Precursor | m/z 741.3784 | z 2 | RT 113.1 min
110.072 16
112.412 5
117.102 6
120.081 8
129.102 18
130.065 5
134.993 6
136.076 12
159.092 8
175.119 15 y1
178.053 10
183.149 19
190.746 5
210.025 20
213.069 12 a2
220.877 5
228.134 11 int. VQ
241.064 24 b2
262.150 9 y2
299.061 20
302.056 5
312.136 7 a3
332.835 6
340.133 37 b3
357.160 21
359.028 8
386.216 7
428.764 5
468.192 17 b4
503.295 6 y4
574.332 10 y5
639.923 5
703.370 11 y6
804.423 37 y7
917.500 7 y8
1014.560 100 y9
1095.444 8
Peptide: C(+39.99)PVQPITEAQLSR
Probability correct: 75%

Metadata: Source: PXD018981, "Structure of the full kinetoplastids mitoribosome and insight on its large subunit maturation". The study's record names Leishmania tarentolae and Trypanosoma cruzi cruzi. Cleaved with trypsin. Fragmentation: HCD; instrument: Q Exactive.